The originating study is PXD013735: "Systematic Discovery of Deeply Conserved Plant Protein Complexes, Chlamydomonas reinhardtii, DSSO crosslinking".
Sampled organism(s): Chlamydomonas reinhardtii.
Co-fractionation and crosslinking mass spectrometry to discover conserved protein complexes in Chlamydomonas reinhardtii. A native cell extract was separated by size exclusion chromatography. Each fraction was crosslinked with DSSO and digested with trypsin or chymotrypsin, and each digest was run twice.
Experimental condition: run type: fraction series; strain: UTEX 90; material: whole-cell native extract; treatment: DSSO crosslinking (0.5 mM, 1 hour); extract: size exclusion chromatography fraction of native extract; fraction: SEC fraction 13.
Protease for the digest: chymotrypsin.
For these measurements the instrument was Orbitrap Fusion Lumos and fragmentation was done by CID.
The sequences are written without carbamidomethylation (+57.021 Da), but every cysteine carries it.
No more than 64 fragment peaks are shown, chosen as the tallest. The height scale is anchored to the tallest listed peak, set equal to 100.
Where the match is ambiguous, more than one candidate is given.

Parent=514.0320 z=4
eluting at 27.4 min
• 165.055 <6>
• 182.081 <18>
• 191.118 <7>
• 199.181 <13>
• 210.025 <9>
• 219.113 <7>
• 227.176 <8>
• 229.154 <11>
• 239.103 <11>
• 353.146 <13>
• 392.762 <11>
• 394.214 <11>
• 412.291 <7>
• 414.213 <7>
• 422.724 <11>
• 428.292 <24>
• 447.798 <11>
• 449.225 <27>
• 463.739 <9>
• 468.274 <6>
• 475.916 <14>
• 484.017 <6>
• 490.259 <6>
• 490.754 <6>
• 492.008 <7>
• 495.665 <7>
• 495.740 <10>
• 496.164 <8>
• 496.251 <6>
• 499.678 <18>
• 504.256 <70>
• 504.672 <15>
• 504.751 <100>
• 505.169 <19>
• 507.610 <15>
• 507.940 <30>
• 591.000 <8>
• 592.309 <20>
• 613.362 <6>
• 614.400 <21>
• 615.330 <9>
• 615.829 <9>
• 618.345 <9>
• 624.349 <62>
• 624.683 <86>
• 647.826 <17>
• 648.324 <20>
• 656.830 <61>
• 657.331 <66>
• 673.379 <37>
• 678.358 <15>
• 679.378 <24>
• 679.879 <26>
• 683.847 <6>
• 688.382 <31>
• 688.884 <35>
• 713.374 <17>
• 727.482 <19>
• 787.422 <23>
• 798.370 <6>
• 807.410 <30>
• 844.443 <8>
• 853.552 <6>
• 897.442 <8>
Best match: not identified
Precursor neutral mass: 2052.099 Da